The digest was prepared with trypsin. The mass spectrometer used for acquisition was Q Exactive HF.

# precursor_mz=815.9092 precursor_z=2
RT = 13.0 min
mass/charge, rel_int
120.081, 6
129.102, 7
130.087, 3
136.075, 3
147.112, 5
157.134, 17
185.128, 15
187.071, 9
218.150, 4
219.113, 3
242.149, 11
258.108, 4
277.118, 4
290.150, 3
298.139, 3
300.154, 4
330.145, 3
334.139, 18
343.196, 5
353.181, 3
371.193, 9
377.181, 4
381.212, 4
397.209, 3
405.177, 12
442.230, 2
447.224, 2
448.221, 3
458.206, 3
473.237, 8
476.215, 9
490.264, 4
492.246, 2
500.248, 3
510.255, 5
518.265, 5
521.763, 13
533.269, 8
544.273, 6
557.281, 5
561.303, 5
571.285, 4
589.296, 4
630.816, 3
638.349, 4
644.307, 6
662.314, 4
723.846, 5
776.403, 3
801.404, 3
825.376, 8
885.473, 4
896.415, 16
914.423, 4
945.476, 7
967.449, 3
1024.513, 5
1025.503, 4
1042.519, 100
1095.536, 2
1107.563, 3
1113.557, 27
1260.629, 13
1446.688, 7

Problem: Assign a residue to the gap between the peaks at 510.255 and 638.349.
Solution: Gap of 128.094 observed, consistent with residue mass 128.095 for lysine (K).

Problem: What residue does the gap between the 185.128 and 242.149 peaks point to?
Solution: Here the gap is 57.021, a match for glycine (G) with its residue mass of 57.021.

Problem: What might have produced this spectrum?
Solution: ALGEFAPGSYKEYAK - 99%

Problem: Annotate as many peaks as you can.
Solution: y1 (147.112), y2 (218.150), y3 (381.212), y4 (510.255), y5 (638.349), y8++ (473.237), y9 (1042.519), y9++ (521.763), y10 (1113.557), y10++ (557.281), y11 (1260.629), y11++ (630.816), y13 (1446.688), y13++ (723.846), b2 (185.128), b3 (242.149), b4 (371.193), b5 (518.265), b6 (589.296), y1-H2O (129.102), y1-NH3 (130.087), y4-H2O (492.246), y9-H2O (1024.513), y10-H2O (1095.536), b4-H2O (353.181), b5-H2O (500.248), b6-H2O (571.285), a2 (157.134), a4 (343.196), a5 (490.264), a6 (561.303), GE internal (187.071), FA internal (219.113), EF internal (277.118), LGE internal (300.154), GEF internal (334.139), GEFA internal (405.177), LGEF internal (447.224), PGSYK internal (533.269), PGSYKE internal (662.314), imm. F (120.081), imm. Y (136.075)

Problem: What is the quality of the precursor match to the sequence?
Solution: Since the calculated m/z is 815.9092, the error works out to 0.0 ppm.